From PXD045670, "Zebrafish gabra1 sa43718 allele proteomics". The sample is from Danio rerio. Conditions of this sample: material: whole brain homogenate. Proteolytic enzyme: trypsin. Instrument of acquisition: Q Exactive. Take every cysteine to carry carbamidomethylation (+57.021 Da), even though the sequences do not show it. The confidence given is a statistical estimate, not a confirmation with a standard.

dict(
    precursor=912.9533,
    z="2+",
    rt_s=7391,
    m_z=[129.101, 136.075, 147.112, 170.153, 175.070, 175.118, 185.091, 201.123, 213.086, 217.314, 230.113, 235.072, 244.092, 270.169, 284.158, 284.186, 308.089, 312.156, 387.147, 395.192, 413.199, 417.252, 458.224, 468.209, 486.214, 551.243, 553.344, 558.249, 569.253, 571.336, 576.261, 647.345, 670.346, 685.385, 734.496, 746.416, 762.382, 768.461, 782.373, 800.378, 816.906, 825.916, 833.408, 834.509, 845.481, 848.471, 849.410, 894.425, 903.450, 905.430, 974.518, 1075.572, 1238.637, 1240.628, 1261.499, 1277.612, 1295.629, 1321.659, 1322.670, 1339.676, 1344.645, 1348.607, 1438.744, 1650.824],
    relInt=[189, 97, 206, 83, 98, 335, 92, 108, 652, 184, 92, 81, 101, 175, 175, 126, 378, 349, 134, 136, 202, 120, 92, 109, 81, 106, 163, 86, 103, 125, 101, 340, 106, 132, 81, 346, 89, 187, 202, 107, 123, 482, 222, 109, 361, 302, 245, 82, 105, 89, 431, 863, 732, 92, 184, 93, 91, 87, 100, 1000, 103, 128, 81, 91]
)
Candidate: SSPDVTYTEVVTENKR
Match probability: 99%
Competing matches: none found
Error: +1.1 ppm
Matched intensity: 62%
Bond coverage: 11 of 15
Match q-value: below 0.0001
From protein: Caveolae-associated protein 4a (cavin4a, A1L260)
Organism: Danio rerio
Measured neutral mass: 1823.892 Da
Residues the ladder does not order: P3-D4, T12-E13, N14-K15
Assigned peaks: 175.118 y1 +R | 417.252 y3 +NK | 647.345 y5 +TE | 746.416 y6 +V | 845.481 y7 +V | 974.518 y8 +E | 1075.572 y9 +T | 1238.637 y10 +Y | 1339.676 y11 +T | 670.346 y11^2 | 1438.744 y12 +V | 1650.824 y14 +PD | 825.916 y14^2 | 175.070 b2 +SS | 387.147 b4 +PD | 486.214 b5 +V | 1321.659 y11-H2O | 1322.670 y11-NH3 | 816.906 y14-H2O^2 | 468.209 b5-H2O | 569.253 b6-H2O | 458.224 a5 | 185.091 int SP | 201.123 int VT | 213.086 int PD | 244.092 int EN | 312.156 int PDV | 413.199 int PDVT | 576.261 int PDVTY | 136.075 immonium Y